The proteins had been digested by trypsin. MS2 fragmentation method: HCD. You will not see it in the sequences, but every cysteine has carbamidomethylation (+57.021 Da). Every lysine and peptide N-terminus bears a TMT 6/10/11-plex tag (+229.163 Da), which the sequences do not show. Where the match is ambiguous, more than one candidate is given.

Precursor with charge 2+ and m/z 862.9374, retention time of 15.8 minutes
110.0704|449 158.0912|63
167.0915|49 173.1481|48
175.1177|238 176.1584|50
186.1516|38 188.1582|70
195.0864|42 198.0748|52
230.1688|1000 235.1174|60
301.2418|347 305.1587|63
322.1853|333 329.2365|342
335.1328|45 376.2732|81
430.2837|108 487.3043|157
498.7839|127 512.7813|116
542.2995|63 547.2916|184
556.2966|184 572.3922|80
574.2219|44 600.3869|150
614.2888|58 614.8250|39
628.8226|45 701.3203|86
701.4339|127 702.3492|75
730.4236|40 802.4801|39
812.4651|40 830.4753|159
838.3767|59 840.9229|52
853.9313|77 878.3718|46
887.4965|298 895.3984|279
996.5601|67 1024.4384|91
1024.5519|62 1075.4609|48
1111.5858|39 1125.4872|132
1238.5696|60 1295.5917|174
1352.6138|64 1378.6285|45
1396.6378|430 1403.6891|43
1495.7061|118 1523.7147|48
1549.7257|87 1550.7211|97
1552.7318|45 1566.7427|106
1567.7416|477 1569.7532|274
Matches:
* VTGLTEGHSYEFR (prob. 99%)
Modifications: only the fixed ones; Chemical formula: C74[13C]4H118N19[15N]O24; Precursor error: -7.5 ppm; Explained intensity: 75%; Bond coverage: 11 of 12; Residues whose order the peaks leave open: Y10-E11
Ions assigned: 110.07: H immonium; 158.09: y1-NH3; 167.09: internal GH-CO; 175.12: y1; 195.09: internal GH; 230.17: tag ion; 301.24: a1; 305.16: y2-NH3; 322.19: y2; 329.24: b1; 430.28: b2; 487.30: b3; 512.78: b8++; 547.29: b9-H2O++; 556.30: b9++; 572.39: a4; 600.39: b4; 614.29: y4; 628.82: b10-H2O++; 701.32: y5; 701.43: b5; 702.35: b11++; 802.48: a6; 812.47: b6-H2O; 830.48: b6; 838.38: y6; 853.93: p-H2O++; 878.37: y7-NH3; 887.50: b7; 895.40: y7; 996.56: a8; 1024.44: y8; 1024.55: b8; 1111.59: b9; 1125.49: y9; 1238.57: y10; 1295.59: y11; 1378.63: y12-H2O; 1396.64: y12; 1403.69: b11